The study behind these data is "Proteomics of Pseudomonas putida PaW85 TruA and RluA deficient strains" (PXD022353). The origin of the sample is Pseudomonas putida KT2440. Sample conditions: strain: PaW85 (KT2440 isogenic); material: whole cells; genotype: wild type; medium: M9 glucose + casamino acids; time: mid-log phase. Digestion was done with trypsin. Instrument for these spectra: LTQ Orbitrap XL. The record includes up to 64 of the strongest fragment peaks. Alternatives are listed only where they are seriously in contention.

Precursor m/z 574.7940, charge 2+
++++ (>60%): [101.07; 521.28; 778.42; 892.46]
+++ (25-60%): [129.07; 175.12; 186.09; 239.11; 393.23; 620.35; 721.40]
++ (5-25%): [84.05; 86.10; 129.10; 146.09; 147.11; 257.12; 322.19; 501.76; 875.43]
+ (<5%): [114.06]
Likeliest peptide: AGQNGTVQAFR, probability 99%
Modified residues: none
Intensity explained: 90%
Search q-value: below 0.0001
Protein: Protease involved in Microcin B17 maturation and in sensitivity to the DNA gyrase inhibitor LetD (tldD, Q88PB0)
Precursor neutral mass: 1147.573 Da
Order not fixed by the main ion series: A1-G2
Peak annotations:
  84.05 Q-17 immonium
  101.07 a2
  129.07 b2
  175.12 y1
  186.09 internal GQ
  239.11 b3-18
  257.12 b3
  322.19 y2
  393.23 y3
  501.76 y9-18(2+)
  521.28 y4
  620.35 y5
  721.40 y6
  778.42 y7
  875.43 y8-17
  892.46 y8